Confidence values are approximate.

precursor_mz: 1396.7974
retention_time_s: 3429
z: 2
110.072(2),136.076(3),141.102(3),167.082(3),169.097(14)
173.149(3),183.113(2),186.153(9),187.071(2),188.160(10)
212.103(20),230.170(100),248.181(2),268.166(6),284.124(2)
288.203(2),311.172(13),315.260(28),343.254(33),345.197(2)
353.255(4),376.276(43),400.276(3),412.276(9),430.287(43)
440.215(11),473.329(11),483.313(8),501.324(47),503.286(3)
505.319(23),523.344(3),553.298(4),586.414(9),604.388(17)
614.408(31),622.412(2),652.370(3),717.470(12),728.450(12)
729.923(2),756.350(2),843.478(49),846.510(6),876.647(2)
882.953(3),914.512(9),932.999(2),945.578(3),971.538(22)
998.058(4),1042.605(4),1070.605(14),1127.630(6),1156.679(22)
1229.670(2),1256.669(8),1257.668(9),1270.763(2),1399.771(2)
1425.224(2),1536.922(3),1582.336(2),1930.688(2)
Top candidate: [TMT6plex]-ISAINDAGVGEPAVIPNVEIVEK[TMT6plex] [high]
Mods: a TMT 6/10/11-plex tag on the N-terminus and a TMT 6/10/11-plex tag on K23
Precursor error: +2.3 ppm
Matched intensity: 89%
Bond coverage: 18 of 22
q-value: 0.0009
Neutral mass: 2791.580 Da
Peak identities: [(230.170, "tag ion"), (843.478, "b6"), (501.324, "b3"), (376.276, "y1"), (430.287, "b2"), (343.254, "b1"), (614.408, "b4"), (315.260, "a1"), (505.319, "y2"), (1156.679, "y8"), (971.538, "b8"), (212.103, "internal PN"), (604.388, "y3"), (169.097, "internal PA"), (1070.605, "b9"), (311.172, "internal PNV"), (717.470, "y4"), (728.450, "b5"), (473.329, "a3"), (440.215, "internal PNVE"), (914.512, "b7"), (412.276, "b2-H2O"), (586.414, "a4"), (1257.668, "b11 M+1"), (483.313, "b3-H2O"), (1256.669, "b11"), (268.166, "internal PAV"), (846.510, "y5"), (1127.630, "b10"), (553.298, "internal PNVEI"), (1042.605, "y7-NH3"), (1536.922, "y12"), (141.102, "internal PA-CO"), (945.578, "y6"), (652.370, "internal PNVEIV"), (187.071, "internal DA"), (284.124, "internal GEP")]

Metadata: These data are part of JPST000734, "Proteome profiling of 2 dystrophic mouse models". Organism(s): Mus musculus. Conditions of this sample: strain: C57BL/6 background; material: tibialis anterior muscle; health: mixed: healthy and Duchenne muscular dystrophy models; time: 80 weeks of age; multiplexed genotypes: wild type, mdx, mdx52 (3 mice each); fraction: IEF fraction 22. Enzyme: trypsin. Tandem mass spectra were obtained on Q Exactive by means of HCD fragmentation.